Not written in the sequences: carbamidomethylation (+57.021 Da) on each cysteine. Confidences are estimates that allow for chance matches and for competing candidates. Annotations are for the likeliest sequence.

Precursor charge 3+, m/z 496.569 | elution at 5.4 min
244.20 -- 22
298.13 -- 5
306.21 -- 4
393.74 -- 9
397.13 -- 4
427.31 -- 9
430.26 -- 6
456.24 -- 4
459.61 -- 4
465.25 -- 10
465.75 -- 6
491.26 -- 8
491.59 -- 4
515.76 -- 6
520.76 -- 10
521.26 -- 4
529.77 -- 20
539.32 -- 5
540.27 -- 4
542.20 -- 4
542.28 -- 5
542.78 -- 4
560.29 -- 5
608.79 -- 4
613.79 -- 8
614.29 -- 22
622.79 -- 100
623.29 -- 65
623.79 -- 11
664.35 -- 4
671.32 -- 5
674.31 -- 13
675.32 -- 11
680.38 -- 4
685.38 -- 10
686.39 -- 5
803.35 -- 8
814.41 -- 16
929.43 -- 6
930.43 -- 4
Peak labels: 244.20 y2 +PK | 430.26 y4 +AD | 674.31 y6 +DE | 803.35 y7 +E | 680.38 y12^2 | 427.31 b4 | 685.38 b6 +EE | 814.41 b7 +E | 929.43 b8 +D | 465.25 b8^2 | 529.77 b9^2 +E | 622.79 b11^2 +AD | 542.28 y5-NH3 | 539.32 b5-NH3 | 456.24 b8-H2O^2 | 520.76 b9-H2O^2 | 613.79 b11-H2O^2 | 686.39 b6 13C | 930.43 b8 13C
Shortlist:
#1 KRAAEEEDEADPK | almost certain
PTMs: none
Formula: C60H98N18O26
Intensity explained: 58%
Bonds covered: 7 of 12
From protein: Parathymosin (PTMS, P20962)
Taxon: Homo sapiens
Cleavage: one end was not made by the enzyme
Residues the ladder does not order: R2-A4, A10-D11, P12-K13

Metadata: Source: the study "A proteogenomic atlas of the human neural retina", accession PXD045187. The sample analysed here came from Homo sapiens. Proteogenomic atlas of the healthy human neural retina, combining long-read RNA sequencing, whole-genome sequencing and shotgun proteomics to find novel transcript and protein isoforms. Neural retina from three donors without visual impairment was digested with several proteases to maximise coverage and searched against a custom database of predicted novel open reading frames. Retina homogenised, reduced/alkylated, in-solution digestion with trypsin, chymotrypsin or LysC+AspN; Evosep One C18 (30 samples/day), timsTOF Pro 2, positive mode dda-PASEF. Proteolysis was carried out with chymotrypsin. Analysis was carried out on timsTOF Pro 2. The fragment scans are low resolution (about ±0.5 m/z).